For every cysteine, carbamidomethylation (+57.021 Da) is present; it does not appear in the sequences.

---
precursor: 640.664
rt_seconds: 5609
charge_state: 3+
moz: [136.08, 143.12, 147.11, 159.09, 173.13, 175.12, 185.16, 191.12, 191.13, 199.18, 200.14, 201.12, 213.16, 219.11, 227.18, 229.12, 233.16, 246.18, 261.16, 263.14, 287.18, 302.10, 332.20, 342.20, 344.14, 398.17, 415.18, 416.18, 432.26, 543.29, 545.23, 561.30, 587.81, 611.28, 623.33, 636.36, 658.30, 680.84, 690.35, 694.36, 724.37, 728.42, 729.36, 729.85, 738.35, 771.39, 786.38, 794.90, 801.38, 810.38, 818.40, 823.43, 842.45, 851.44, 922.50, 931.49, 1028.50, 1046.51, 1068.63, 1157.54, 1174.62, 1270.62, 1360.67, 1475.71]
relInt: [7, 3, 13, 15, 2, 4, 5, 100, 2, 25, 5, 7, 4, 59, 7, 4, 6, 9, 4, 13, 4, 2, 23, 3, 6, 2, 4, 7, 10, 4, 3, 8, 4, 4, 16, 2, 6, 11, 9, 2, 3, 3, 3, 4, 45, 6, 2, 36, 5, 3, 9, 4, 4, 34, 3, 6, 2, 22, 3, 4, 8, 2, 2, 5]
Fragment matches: 147.11 y1; 246.18 y2; 432.26 y3; 561.30 y4; 690.35 y5; 818.40 y6; 931.49 y7; 1046.51 y8; 1174.62 y9; 587.81 y9++; 623.33 y10++; 1360.67 y11; 680.84 y11++; 1475.71 y12; 738.35 y12++; 794.90 y13++; 851.44 y14++; 219.11 b2; 332.20 b3; 543.29 y4-H2O; 801.38 y6-NH3; 1028.50 y8-H2O; 729.36 y12-H2O++; 786.38 y13-NH3++; 191.12 a2; 199.18 internal LI-CO; 200.14 internal AK; 201.12 internal ID-CO; 227.18 internal LI; 229.12 internal ID; 233.16 internal FL-CO; 261.16 internal FL; 302.10 internal DDA; 342.20 internal LID; 344.14 internal IDD; 415.18 internal IDDA; 159.09 W immonium
Top hit: AFLIDDAKDIQEEWVK, 99%
PTMs: none
Chemical formula: C88H134N20O28
Calculated mass: 1918.9676 Da
Bond coverage: 14 of 15
Precursor neutral mass: 1918.970 Da

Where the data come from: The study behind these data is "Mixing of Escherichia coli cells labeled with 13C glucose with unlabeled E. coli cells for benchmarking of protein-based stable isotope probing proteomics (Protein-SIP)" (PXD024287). Organism of origin: Escherichia coli. Sample conditions: strain: K-12; material: cell pellet; medium: M9 minimal medium with glucose. Enzyme: trypsin. Which instrument and fragmentation? Q Exactive Plus and HCD.